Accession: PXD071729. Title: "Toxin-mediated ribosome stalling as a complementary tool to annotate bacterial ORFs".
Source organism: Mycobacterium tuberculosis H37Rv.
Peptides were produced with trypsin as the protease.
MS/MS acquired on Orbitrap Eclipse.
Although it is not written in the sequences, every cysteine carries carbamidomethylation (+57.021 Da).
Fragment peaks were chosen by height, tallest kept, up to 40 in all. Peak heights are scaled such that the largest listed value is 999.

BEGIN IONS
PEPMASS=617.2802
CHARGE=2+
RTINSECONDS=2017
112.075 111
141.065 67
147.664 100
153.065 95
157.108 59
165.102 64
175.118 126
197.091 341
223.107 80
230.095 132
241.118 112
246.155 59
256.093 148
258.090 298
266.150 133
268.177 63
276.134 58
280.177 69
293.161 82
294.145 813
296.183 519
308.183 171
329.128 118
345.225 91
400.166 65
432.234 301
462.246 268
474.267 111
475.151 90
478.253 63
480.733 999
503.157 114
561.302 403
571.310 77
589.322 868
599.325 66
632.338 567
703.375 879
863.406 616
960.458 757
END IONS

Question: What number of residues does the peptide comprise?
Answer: 12 amino acid residues.

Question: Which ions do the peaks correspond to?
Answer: [(175.118, "y1 +R"), (246.155, "y2 +A"), (345.225, "y3 +V"), (474.267, "y4 +E"), (561.302, "y5 +S"), (632.338, "y6 +A"), (703.375, "y7 +A"), (863.406, "y8 +C"), (960.458, "y9 +P"), (480.733, "y9^2"), (157.108, "y1-H2O"), (141.065, "b2-H2O"), (256.093, "b3-H2O"), (230.095, "int PC-CO"), (258.090, "int PC"), (329.128, "int PCA"), (400.166, "int PCAA")]

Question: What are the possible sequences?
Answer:
1. ASDPCAASEVAR (confident)

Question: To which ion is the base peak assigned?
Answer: Peak at m/z 480.733, assigned y9^2: the last 9 residues (PCAASEVAR), charge 2+.

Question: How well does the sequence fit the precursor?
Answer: Referenced to the computed m/z of 617.2801, the error is +0.2 ppm.